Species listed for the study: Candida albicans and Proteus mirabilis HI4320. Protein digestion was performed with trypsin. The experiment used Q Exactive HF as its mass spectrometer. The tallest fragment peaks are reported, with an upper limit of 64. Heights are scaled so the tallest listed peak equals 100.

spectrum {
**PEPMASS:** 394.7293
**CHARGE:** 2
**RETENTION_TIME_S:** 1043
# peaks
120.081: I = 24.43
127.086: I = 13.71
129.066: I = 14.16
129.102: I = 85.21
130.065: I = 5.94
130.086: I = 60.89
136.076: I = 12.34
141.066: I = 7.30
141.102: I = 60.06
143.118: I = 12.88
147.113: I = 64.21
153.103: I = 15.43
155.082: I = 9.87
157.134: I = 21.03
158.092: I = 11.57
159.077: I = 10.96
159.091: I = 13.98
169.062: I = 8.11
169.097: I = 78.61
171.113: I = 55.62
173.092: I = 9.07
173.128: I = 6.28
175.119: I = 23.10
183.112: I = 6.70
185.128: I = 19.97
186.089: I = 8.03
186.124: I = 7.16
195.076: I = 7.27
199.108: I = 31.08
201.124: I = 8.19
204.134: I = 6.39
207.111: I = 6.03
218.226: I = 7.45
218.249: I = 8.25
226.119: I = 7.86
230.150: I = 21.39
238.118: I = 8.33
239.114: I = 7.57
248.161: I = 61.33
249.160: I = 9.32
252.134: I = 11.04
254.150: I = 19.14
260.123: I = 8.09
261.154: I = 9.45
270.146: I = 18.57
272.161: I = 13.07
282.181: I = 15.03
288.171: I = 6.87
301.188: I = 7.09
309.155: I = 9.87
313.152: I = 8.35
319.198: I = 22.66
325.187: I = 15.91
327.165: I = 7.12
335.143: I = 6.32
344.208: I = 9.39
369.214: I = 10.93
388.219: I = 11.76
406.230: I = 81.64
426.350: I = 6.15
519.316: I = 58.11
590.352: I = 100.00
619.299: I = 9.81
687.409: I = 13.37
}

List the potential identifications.
TPAISATK (confidence 0.99)

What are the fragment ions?
590.352 y6, 129.102 y1-H2O, 406.230 y4, 169.097 PA internal, 147.113 y1, 248.161 y2, 130.086 y1-NH3, 141.102 PA-CO internal, 519.316 y5, 171.113 a2, 199.108 b2, 319.198 y3, 230.150 y2-H2O, 157.134 AI-CO internal, 185.128 AI internal, 254.150 AIS-H2O internal, 270.146 b3, 282.181 PAI internal, 687.409 y7, 272.161 AIS internal, 388.219 y4-H2O, 252.134 b3-H2O, 159.077 SA internal, 369.214 PAIS internal, 155.082 AT-H2O internal, 344.208 y7++, 173.092 AT internal, 201.124 IS internal, 260.123 SAT internal, 141.066 SA-H2O internal, 301.188 y3-H2O, 183.112 IS-H2O internal, 173.128 IS-CO internal